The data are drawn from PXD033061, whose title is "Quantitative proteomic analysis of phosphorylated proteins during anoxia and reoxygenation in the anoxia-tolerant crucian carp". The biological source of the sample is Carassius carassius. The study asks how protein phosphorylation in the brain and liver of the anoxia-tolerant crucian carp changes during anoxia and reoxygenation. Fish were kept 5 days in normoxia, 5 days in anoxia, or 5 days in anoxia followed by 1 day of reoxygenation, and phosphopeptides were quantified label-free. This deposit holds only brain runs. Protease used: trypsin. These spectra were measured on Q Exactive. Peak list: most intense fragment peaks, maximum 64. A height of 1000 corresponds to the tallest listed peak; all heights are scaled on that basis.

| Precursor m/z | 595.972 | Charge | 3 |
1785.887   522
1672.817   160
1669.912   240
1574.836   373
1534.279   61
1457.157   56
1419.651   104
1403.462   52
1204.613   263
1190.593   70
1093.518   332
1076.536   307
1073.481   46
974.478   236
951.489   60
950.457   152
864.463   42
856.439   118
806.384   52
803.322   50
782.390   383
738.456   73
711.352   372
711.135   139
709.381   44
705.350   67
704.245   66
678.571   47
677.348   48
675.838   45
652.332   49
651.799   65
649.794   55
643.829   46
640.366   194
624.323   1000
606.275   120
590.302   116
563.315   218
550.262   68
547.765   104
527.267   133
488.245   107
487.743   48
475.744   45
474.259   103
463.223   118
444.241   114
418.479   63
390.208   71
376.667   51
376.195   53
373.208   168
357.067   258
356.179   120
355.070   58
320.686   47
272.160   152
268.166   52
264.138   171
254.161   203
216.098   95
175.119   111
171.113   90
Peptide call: IGTLVKGS(+79.97)PAASPHSQR [very strong]
Modified residues: phosphorylation on S8
Molecular formula: C73H125N24O26P
Monoisotopic mass: 1784.8934 Da
Cleavages seen: 11 of 16
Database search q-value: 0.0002
Precursor neutral mass: 1784.894 Da
What each peak is: 171.113 b2, 175.119 y1, 216.098 SQ internal, 264.138 y4++, 272.160 b3, 356.179 y6++, 390.208 y3, 475.744 y9++, 527.267 y4, 563.315 parent-H3PO4+++, 590.302 parent-NH3+++, 624.323 y5, 651.799 y12++, 711.352 y6, 738.456 b8-H3PO4, 782.390 y7, 1204.613 y12-H3PO4, 1574.836 y16-H3PO4, 1672.817 y16